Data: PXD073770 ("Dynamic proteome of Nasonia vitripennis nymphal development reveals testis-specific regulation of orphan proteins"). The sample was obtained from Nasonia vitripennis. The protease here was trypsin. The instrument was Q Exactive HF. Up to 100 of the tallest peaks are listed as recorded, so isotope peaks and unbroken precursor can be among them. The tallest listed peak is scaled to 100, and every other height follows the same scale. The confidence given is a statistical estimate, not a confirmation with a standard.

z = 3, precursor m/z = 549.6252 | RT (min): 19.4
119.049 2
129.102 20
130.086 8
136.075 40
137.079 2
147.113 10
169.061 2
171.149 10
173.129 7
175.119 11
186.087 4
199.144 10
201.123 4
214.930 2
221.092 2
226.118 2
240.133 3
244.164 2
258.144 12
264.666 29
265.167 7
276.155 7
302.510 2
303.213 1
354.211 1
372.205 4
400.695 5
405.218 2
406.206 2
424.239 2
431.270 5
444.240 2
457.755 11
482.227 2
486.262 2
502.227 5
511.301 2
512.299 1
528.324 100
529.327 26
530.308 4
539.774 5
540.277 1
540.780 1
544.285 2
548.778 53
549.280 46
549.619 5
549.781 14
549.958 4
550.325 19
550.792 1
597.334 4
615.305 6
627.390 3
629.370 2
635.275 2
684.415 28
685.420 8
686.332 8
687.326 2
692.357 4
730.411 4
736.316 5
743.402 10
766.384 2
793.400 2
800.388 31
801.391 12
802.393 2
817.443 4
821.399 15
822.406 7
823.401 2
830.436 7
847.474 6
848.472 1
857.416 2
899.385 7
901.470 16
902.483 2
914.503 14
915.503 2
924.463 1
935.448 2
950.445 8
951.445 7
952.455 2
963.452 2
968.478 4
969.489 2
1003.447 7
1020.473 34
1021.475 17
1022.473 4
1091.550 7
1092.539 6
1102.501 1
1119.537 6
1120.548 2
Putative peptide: LTRDEANYGVPQKR [99%]
Theoretical neutral mass: 1645.8536 Da
Precursor error: +0.1 ppm
Bonds covered: 10 of 13
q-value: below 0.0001
Source protein: Small ribosomal subunit protein RACK1 (100117752, A0A7M7QRJ8)
Protein positions: 45-58
Measured neutral mass: 1645.854 Da
Stretches of unproven order: L1-D4
Labelled peaks: 136.075 = imm(Y); 137.079 = imm(Y) isotope; 175.119 = y1; 186.087 = internal AN; 221.092 = internal YG; 226.118 = internal PQ; 264.666 = y4²⁺; 265.167 = y4²⁺ isotope; 303.213 = y2; 354.211 = b3-NH3; 400.695 = b7²⁺; 424.239 = y7²⁺; 431.270 = y3; 482.227 = b8²⁺; 486.262 = b4; 502.227 = b9-NH3²⁺; 511.301 = y4-NH3; 528.324 = y4; 529.327 = y4 isotope; 549.619 = precursor³⁺; 549.958 = precursor³⁺ isotope; 615.305 = b5; 627.390 = y5; 684.415 = y6; 685.420 = y6 isotope; 686.332 = b6; 800.388 = b7; 801.391 = b7 isotope; 802.393 = b7 2nd isotope; 830.436 = y7-NH3; 847.474 = y7; 848.472 = y7 isotope; 935.448 = a8; 963.452 = b8; 1003.447 = b9-NH3; 1020.473 = b9; 1021.475 = b9 isotope; 1022.473 = b9 2nd isotope; 1102.501 = b10-NH3; 1119.537 = b10; 1120.548 = b10 isotope